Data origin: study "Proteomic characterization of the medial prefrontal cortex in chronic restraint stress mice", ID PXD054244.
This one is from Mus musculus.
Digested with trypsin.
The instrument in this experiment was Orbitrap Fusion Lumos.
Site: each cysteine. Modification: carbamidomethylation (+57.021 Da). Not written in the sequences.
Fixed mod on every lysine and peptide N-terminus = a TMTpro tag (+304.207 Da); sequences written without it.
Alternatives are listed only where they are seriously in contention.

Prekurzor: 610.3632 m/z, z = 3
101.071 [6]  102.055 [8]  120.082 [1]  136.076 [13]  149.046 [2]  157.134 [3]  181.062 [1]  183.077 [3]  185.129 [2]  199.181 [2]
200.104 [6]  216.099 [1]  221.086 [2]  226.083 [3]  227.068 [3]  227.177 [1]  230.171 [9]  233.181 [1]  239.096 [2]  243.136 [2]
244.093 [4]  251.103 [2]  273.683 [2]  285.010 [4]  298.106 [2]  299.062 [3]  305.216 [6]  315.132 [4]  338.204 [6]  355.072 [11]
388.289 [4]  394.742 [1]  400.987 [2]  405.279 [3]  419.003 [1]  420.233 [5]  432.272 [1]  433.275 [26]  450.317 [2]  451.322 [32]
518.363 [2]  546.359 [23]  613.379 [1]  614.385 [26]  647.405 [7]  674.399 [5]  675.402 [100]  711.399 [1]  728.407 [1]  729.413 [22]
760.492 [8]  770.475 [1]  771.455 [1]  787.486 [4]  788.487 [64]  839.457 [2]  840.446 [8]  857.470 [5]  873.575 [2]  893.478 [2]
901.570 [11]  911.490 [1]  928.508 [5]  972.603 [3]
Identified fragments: 451.32 -> y1; 614.39 -> y2; 729.41 -> y3; 857.47 -> y4; 928.51 -> y5; 433.28 -> b1; 546.36 -> b2; 675.40 -> b3; 788.49 -> b4; 901.57 -> b5; 972.60 -> b6; 711.40 -> y3-H2O; 839.46 -> y4-H2O; 840.45 -> y4-NH3; 420.23 -> y4-H2O 2+; 911.49 -> y5-NH3; 770.48 -> b4-H2O; 771.46 -> b4-NH3; 405.28 -> a1; 518.36 -> a2; 647.41 -> a3; 760.49 -> a4; 873.58 -> a5; 157.13 -> internal-LA-CO; 185.13 -> internal-LA; 199.18 -> internal-LL-CO; 200.10 -> internal-AQ; 216.10 -> internal-QD-CO; 227.18 -> internal-LL; 243.14 -> internal-LE; 244.09 -> internal-QD; 315.13 -> internal-AQD; 101.07 -> immonium Q; 102.06 -> immonium E; 136.08 -> immonium Y; 305.22 -> tag ion
Best candidate: QLELLAQDYK
Assignment confidence: 99%
Elemental formula: C71[13C]14H139N15[15N]4O24
Monoisotopic mass: 1828.0591 Da
Cleavages seen: 9 of 9
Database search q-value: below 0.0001
Precursor neutral mass: 1828.068 Da
Stretches of unproven order: none